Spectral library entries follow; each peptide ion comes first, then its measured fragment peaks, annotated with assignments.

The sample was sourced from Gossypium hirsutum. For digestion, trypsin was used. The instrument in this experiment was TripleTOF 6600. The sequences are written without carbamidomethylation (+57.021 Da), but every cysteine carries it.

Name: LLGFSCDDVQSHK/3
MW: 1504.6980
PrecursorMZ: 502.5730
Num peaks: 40
120.0830 2 Imm-F
177.1040 2 internal GF-28
199.1820 32 a2
205.0970 2 internal GF
227.1770 15 b2
284.1760 1 y2
499.2580 1 y4
538.2220 6 y9^2
598.3280 1 y5
640.2570 26
640.3220 2
640.8120 2
713.3360 1
713.3800 1
828.3780 2 y7
828.3970 1
988.4160 4 y8
988.4380 1
1075.3970 2
1075.4160 2
1075.4460 9 y9
1075.4709 3
1222.4841 2
1222.5280 1 y10
1222.5520 4 b11
1261.5360 2 y11-18
1279.5570 100 y11
1279.5690 69
1279.6639 1
1279.6960 1
1392.5649 3
1392.5909 7
1392.6150 16 y12
1392.6520 13
1392.7200 1
1487.7340 1
1505.6219 3
1505.6750 16
1505.6920 53
1505.7939 2
P(correct): 99%